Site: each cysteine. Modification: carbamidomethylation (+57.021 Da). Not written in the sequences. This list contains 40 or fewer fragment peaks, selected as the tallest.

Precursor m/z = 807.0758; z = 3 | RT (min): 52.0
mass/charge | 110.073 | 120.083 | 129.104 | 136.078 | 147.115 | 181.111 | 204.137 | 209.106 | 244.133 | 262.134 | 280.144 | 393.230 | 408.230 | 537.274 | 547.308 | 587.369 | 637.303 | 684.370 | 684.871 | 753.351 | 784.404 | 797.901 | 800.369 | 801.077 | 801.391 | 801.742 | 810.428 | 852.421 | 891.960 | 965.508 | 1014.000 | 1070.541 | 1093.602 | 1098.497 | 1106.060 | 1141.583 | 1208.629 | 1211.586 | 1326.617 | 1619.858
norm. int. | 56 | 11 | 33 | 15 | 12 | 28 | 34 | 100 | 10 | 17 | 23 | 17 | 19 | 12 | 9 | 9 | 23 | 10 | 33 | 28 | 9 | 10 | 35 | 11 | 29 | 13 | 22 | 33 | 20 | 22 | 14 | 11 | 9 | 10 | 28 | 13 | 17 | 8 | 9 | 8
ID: HAAIEDYPSNIDKIVSEEGFGK 99%
Modified residues: none | Theoretical neutral mass: 2418.1703 Da | Precursor error: +14.6 ppm | Intensity explained: 87% | Bonds covered: 16 of 21 | Source protein: DUF1846 domain-containing protein (BTBSAS_50129, A0A1D2LNM7) | Protein's organism: Brochothrix thermosphacta | Observed mass: 2418.206 Da | Order not fixed by the main ion series: E5-D6, P8-N10, S16-E17, G19-F20
What each peak is:
b2+ 209.106
immonium H 110.073
b7+ 800.369
y2+ 204.137
y1-H2O+ 129.104
y8+ 852.421
y7+ 753.351
y20++ 1106.060
a2+ 181.111
b6+ 637.303
b3+ 280.144
y9+ 965.508
y15++ 810.428
y16++ 891.960
y4+ 408.230
y11+ 1208.629
b3-H2O+ 262.134
b4+ 393.230
immonium Y 136.078
y18++ 1014.000
y21++ 1141.583
y5+ 537.274
y1+ 147.115
p-H2O+++ 801.077
immonium F 120.083
y19++ 1070.541
b10+ 1098.497
int DK 244.133
b14++ 784.404
b12+ 1326.617
y10+ 1093.602
y10++ 547.308
b11+ 1211.586
y15+ 1619.858

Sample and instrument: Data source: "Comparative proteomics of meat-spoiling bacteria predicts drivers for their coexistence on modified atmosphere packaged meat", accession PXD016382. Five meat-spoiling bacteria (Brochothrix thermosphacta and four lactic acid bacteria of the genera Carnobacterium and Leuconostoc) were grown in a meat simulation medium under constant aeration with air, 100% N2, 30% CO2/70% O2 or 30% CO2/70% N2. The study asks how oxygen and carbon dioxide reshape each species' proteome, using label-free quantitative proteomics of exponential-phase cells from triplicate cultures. Sample conditions: material: bacterial cells; medium: meat simulation medium; time: exponential growth phase. Digestion protease: trypsin. Instrument and fragmentation method: Q Exactive HF-X, HCD.